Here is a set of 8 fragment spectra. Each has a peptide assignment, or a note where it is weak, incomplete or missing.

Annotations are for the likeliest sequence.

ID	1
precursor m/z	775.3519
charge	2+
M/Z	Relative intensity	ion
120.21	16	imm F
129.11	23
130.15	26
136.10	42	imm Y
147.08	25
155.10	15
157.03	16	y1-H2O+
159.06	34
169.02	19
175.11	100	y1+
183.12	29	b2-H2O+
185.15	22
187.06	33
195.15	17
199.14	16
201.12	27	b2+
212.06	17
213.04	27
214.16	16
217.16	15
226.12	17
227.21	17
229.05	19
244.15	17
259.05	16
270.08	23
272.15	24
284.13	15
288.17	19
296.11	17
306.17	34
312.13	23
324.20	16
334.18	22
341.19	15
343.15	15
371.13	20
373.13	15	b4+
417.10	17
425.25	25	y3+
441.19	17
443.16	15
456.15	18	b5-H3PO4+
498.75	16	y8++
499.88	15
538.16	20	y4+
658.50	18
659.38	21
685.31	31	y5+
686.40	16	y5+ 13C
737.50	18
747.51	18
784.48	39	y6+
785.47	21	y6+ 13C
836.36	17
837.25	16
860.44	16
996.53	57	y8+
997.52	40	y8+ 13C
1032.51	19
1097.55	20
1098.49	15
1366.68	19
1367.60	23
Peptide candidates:
- LSGDT(ph)PDVFISYR	0.90
- LS(ph)GDTPDVFISYR	0.10
Elemental formula: C66H101N16O25P

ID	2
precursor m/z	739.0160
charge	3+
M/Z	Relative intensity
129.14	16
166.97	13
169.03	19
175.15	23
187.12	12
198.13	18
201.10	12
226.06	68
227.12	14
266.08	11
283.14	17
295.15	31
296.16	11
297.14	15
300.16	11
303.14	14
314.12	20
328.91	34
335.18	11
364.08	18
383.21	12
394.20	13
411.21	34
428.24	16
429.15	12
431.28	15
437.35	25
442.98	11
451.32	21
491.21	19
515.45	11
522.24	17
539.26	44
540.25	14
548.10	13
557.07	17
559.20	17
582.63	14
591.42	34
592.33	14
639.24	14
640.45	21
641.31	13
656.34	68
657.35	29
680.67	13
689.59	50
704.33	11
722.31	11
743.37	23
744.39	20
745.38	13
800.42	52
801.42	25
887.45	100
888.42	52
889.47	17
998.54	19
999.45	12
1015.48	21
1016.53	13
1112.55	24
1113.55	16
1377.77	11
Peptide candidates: unassigned

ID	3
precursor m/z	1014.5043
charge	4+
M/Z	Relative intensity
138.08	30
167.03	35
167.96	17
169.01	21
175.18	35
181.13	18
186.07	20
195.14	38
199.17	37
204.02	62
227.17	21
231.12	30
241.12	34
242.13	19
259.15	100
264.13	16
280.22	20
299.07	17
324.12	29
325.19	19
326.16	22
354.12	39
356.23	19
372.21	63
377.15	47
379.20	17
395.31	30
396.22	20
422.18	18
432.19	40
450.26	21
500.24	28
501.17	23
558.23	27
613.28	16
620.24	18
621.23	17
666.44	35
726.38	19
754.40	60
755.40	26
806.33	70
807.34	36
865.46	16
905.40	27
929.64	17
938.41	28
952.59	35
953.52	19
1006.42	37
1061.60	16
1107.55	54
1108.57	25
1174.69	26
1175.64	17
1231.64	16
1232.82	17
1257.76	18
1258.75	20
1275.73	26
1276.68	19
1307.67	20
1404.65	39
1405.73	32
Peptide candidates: unknown

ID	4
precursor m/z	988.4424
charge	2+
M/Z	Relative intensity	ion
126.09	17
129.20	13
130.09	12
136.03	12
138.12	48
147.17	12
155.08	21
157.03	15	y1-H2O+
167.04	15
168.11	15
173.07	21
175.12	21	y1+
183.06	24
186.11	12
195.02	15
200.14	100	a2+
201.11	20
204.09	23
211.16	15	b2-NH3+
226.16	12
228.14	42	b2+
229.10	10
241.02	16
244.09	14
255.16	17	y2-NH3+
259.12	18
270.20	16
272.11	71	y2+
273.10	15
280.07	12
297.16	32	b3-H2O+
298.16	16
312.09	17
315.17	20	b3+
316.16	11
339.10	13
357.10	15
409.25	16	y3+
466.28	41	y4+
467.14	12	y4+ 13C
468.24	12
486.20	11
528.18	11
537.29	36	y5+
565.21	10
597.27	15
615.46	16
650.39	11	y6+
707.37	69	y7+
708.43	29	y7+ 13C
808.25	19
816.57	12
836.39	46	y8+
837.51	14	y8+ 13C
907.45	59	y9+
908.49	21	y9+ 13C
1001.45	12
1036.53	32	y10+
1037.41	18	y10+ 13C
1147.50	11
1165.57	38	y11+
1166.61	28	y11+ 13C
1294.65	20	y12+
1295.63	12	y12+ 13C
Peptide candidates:
- NISLSS(ph)EEEAEGLAGHPR	0.85
- NISLS(ph)SEEEAEGLAGHPR	0.10
Elemental formula: C78H127N24O34P

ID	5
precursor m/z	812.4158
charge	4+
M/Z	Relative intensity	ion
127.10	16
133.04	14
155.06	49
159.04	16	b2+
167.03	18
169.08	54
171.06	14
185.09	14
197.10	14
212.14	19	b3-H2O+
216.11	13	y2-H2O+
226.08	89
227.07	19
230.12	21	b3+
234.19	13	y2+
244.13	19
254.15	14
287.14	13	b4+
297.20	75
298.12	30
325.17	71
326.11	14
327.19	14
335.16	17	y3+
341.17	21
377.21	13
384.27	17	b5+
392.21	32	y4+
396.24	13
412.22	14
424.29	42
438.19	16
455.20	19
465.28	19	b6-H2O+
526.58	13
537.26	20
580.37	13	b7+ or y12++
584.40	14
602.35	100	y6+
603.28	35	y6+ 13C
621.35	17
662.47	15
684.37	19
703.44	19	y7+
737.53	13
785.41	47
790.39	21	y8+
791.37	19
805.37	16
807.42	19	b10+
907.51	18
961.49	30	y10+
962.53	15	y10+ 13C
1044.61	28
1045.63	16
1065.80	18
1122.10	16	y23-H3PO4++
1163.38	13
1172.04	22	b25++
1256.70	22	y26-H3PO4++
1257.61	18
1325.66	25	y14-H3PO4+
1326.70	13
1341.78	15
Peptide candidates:
- ASAGPVPGAVVIAEGLHPSLPS(ph)PTGNSTPLGTSK	0.50
- ASAGPVPGAVVIAEGLHPSLPSPT(ph)GNSTPLGTSK	0.30
- ASAGPVPGAVVIAEGLHPS(ph)LPSPTGNSTPLGTSK	0.10

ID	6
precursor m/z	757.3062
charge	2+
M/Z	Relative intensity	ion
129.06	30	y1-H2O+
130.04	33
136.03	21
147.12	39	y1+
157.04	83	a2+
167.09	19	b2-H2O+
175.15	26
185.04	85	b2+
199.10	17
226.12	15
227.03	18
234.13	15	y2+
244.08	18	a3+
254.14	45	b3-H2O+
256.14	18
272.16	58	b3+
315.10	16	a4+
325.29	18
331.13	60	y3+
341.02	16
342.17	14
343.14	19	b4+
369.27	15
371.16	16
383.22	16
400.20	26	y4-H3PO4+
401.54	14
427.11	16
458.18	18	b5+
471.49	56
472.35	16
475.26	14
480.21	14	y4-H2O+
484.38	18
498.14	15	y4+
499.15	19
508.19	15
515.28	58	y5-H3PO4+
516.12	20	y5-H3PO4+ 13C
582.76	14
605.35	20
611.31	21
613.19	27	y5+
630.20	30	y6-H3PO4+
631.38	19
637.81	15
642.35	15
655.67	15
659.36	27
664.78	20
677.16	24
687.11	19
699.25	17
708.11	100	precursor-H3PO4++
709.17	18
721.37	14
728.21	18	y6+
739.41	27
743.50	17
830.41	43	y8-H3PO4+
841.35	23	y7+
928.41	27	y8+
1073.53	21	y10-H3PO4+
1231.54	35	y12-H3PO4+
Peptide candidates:
- SPSADQSLDDS(ph)PSK	0.99
Elemental formula: C57H93N16O30P

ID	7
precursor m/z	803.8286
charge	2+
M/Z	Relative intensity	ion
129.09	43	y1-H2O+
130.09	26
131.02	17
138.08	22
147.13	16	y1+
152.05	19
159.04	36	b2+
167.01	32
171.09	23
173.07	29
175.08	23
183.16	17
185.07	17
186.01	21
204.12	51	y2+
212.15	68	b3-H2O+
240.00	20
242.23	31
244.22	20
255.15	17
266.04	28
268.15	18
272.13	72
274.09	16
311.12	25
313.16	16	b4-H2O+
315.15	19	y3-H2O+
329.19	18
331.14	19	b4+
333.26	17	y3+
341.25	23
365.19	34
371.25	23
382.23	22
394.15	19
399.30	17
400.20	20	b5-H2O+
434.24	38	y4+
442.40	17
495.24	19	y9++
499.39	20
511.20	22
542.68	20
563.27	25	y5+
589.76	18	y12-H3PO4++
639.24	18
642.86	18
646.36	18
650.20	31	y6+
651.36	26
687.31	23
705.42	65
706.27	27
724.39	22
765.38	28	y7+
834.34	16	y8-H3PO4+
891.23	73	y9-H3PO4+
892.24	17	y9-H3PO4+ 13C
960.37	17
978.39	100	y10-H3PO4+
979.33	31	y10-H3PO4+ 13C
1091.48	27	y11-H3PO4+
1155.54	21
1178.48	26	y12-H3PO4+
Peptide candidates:
- ASATSLSGS(ph)DSETEGK	0.80
- ASATSLS(ph)GSDSETEGK	0.15

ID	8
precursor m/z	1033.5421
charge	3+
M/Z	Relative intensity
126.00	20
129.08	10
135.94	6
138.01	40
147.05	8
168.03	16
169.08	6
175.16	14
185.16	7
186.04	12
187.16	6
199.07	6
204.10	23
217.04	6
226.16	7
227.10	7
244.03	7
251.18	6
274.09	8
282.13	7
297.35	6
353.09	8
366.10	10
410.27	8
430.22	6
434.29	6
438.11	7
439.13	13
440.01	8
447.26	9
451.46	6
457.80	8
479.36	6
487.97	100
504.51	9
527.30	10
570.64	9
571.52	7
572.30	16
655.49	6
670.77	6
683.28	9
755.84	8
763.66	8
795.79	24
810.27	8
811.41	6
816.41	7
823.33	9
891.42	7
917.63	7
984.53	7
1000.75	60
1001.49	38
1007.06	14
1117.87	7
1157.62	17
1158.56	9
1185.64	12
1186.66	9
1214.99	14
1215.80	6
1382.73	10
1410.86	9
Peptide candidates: unidentified

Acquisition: Organism of origin: Mus musculus. Instrument | Orbitrap Fusion Lumos. Fragment tolerance: 0.5 m/z.